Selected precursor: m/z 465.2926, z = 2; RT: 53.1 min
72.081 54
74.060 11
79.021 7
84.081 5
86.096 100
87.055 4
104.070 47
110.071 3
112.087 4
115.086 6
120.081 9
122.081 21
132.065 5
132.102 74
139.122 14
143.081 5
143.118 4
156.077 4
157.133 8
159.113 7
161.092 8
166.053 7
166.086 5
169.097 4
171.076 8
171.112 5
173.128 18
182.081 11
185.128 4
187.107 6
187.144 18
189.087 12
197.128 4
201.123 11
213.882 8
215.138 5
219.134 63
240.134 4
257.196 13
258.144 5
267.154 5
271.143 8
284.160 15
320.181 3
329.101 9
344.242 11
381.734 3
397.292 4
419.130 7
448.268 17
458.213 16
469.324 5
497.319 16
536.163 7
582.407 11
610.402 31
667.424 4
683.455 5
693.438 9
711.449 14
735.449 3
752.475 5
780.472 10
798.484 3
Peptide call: AARVVLTSL, highly likely, 90%; or RNLILTSL, less likely, 5%
PTMs: none
Molecular formula: C41H76N12O12
Theoretical neutral mass: 928.5706 Da
Bonds covered: 5 of 8
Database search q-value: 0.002
Source protein: Dual specificity protein phosphatase 5 (DUSP5, Q16690)
Organism: Homo sapiens
Measured neutral mass: 928.571 Da
Order taken from the database: R3-V5
Peak annotations, taking the likeliest candidate: 132.102 (y(1)), 219.134 (y(2)), 320.181 (y(3)), 143.081 (b(2)), 497.319 (b(5)), 610.402 (b(6)), 711.449 (b(7)), 798.484 (b(8)), 201.123 (y(2)-H2O), 693.438 (b(7)-H2O), 780.472 (b(8)-H2O), 115.086 (a(2)), 469.324 (a(5)), 582.407 (a(6)), 683.455 (a(7)), 161.092 (internal TS-CO), 171.076 (internal TS-H2O), 187.144 (internal LT-CO), 189.087 (internal TS), 197.128 (internal LT-H2O), 215.138 (internal LT), 72.081 (imm. V), 74.060 (imm. T), 86.096 (imm. L/I), 112.087 (imm. R-NH3)

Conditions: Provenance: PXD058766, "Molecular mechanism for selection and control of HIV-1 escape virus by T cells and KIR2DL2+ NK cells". Organisms in this study: Homo sapiens and Human immunodeficiency virus 1. Conditions of this sample: strain: CD4.221-C*12:02; material: B lymphoblastoid cells; treatment: HIV-1 NL4-3 infection; genotype: virus wild type; time: 3 days post infection; extract: HLA class I peptides (W6/32 immunoprecipitation); fraction: even fraction pool. Digestion enzyme: none used. For these measurements the instrument was Q Exactive HF.